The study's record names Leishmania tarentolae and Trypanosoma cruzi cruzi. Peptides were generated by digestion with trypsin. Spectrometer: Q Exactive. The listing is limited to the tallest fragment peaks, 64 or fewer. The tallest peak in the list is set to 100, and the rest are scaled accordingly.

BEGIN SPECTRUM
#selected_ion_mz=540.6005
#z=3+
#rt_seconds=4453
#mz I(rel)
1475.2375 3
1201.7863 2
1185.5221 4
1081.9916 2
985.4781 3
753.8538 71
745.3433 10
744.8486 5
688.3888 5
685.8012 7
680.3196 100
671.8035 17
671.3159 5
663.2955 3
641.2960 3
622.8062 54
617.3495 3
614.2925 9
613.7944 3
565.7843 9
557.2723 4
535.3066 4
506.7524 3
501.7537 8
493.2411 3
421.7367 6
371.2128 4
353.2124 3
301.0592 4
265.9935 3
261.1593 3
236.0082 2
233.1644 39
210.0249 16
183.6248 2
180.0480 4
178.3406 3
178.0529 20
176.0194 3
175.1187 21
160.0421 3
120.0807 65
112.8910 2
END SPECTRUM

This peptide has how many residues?
Residues: 13.

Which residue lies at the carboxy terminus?
R, that is, arginine.

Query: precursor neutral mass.
1618.780 Da, where the mass equals 3 times (m/z − 1.00728).

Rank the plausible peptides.
LFDNQC[+57.0215]HAVFGRR [confident, 99%]

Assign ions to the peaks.
680.3196: y11++, 753.8538: y12++, 120.0807: immonium F, 622.8062: y10++, 233.1644: a2+, 175.1187: y1+, 671.8035: y11-NH3++, 745.3433: y12-NH3++, 614.2925: y10-NH3++, 565.7843: y9++, 501.7537: y8++, 421.7367: y7++, 688.3888: y6-NH3+, 671.3159: y11-H2O++, 744.8486: y12-H2O++, 371.2128: y3-NH3+, 535.3066: y4+, 557.2723: y9-NH3++, 985.4781: y8-NH3+, 617.3495: y5-NH3+, 493.2411: y8-NH3++, 261.1593: b2+, 353.2124: y6++

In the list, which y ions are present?
y1, y4, y6, y7, y8, y9, y10, y11 and y12.

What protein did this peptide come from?
Putative ribosomal protein L2 (C3747_31g178, A0A2V2X2X6, Trypanosoma cruzi), residues 316 to 328; number of other genes with the same peptide: 2.